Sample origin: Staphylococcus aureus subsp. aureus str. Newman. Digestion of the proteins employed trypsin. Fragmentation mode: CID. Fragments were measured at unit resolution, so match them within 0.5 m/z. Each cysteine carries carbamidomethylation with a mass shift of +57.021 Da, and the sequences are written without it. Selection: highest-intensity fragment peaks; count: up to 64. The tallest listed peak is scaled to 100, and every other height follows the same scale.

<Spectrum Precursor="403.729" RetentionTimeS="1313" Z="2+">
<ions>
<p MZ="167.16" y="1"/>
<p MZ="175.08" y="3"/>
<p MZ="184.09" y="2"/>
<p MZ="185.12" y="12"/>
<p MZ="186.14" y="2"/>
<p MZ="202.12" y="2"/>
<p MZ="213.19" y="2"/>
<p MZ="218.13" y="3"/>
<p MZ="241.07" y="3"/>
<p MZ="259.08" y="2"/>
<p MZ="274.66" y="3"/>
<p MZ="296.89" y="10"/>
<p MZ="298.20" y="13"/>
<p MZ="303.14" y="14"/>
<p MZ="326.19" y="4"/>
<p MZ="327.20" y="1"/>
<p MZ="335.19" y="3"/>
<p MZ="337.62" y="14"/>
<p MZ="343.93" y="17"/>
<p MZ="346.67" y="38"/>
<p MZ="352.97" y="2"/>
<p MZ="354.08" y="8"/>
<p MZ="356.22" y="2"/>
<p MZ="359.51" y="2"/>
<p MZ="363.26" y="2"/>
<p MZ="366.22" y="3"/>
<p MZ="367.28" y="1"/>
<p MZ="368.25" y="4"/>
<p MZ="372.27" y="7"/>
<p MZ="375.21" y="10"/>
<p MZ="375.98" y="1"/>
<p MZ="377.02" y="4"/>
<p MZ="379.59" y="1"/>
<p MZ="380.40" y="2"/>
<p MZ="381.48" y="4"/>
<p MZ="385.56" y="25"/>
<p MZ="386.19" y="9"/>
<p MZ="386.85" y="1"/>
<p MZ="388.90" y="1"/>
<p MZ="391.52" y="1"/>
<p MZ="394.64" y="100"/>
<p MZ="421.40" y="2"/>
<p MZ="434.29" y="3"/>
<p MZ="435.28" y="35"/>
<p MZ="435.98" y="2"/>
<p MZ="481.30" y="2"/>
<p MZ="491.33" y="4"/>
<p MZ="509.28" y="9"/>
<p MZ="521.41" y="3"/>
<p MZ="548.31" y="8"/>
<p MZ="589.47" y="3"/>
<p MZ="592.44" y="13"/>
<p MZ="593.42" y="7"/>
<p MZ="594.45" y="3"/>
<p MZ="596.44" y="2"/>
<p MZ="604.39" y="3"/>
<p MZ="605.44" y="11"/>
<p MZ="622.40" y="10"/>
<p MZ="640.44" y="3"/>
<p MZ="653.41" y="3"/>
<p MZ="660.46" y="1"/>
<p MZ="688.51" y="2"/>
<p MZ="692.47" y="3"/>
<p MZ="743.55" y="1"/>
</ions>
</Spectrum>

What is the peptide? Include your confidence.
GGSGLHLR[Label:13C(6)15N(4)] (near certain)

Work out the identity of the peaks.
y1 at 185.12, y2 at 298.20, y3 at 435.28, y4 at 548.31, y4(2+) at 274.66, y5 at 605.44, y6 at 692.47, y6(2+) at 346.67, y7(2+) at 375.21, b5 at 372.27, b6 at 509.28, b7 at 622.40, b3-H2O at 184.09, b4-H2O at 241.07, b6-H2O at 491.33, b7-H2O at 604.39, p-H2O(2+) at 394.64

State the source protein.
Phosphoribosylformylglycinamidine synthase subunit PurL (purL, A6QFS7), residues 290 to 297.

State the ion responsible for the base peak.
m/z 394.64 is identified as p-H2O(2+), representing the whole peptide after loss of water.

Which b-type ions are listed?
b5, b6 and b7.

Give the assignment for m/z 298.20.
You are looking at y2 at m/z 298.20, which corresponds to the last 2 residues (LR), charge 1+.